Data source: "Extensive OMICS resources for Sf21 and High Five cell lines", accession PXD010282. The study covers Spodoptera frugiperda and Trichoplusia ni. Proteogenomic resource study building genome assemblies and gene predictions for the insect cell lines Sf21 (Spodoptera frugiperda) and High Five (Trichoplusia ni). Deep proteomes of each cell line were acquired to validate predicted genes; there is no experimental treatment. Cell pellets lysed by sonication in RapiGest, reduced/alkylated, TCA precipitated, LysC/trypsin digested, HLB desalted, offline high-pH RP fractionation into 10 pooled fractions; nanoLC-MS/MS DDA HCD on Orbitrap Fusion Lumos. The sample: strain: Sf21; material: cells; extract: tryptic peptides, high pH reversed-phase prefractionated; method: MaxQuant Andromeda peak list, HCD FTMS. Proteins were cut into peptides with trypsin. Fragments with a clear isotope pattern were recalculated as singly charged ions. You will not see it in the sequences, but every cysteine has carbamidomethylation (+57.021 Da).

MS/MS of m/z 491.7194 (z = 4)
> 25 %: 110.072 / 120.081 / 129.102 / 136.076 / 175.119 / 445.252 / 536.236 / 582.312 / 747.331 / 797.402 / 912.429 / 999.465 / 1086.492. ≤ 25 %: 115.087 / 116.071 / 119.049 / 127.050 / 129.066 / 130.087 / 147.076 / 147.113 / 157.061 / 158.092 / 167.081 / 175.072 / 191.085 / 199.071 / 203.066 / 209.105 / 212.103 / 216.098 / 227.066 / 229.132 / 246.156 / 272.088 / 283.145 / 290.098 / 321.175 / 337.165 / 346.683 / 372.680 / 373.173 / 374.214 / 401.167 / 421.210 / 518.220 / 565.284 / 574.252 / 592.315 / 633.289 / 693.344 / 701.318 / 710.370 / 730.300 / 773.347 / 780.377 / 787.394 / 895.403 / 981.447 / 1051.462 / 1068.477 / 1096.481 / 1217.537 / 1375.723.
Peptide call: YKEDPNMSSDSQHAQAR (95%)
Monoisotopic mass: 1962.8490 Da; Backbone bonds with an ion: 14 of 16; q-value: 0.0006
Ion assignments: immonium H = 110.072, immonium Y = 136.076, internal SS-CO = 147.076, internal SS-H2O = 157.061, y1-NH3 = 158.092, internal SS = 175.072, y1 = 175.119, internal SD = 203.066, internal HA = 209.105, internal PN = 212.103, internal SQ = 216.098, y2-NH3 = 229.132, y2 = 246.156, internal SSD-H2O = 272.088, y5-NH3++ = 283.145, internal SSD = 290.098, internal QHA = 337.165, internal KED = 373.173, y3 = 374.214, b3 = 421.210, y4 = 445.252, b4-H2O = 518.220, b4 = 536.236, y5-NH3 = 565.284, y5 = 582.312, b5 = 633.289, y6-NH3 = 693.344, y6 = 710.370, b6-NH3 = 730.300, b6 = 747.331, y7-NH3 = 780.377, y7 = 797.402, y8-NH3 = 895.403, y8 = 912.429, y9-H2O = 981.447, y9 = 999.465, y10-H2O = 1068.477, y10 = 1086.492, y11 = 1217.537